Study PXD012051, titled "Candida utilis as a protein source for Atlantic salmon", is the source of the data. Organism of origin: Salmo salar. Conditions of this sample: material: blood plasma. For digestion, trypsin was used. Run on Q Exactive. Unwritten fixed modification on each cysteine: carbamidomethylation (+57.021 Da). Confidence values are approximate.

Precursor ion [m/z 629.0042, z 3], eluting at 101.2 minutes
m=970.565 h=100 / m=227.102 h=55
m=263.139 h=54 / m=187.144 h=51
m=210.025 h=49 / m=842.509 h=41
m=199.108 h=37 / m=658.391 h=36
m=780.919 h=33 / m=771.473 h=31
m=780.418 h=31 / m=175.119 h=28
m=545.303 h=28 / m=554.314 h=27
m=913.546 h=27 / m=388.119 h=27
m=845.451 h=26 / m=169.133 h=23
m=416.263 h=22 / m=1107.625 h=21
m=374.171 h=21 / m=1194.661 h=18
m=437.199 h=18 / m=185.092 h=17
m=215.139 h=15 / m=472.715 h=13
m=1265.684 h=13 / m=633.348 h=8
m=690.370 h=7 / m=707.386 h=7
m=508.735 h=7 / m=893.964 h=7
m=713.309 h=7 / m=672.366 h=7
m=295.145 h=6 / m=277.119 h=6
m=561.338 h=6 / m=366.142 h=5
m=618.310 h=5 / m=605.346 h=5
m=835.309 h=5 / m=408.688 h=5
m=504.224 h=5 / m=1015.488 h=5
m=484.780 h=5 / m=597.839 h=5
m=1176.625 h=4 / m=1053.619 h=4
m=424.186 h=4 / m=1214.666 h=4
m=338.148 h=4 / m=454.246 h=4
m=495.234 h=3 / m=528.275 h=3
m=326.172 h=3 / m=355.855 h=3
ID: VPEFFASHGAALLEQIR [0.99]
Calculated mass: 1883.9894 Da
Backbone bonds with an ion: 12 of 16
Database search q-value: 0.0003
Order taken from the database: V1-E3, Q15-I16
Ion assignments: 175.119 is y(1), 416.263 is y(3), 545.303 is y(4), 658.391 is y(5), 771.473 is y(6), 842.509 is y(7), 913.546 is y(8), 970.565 is y(9), 1107.625 is y(10), 554.314 is y(10)++, 1194.661 is y(11), 597.839 is y(11)++, 1265.684 is y(12), 633.348 is y(12)++, 780.418 is y(14)++, 326.172 is b(3), 528.275 is y(4)-NH3, 169.133 is a(2), 199.108 is int(PE-CO), 227.102 is int(PE), 277.119 is int(EF), 295.145 is int(FF), 374.171 is int(PEF), 424.186 is int(EFF), 780.919 is y(14)++ iso1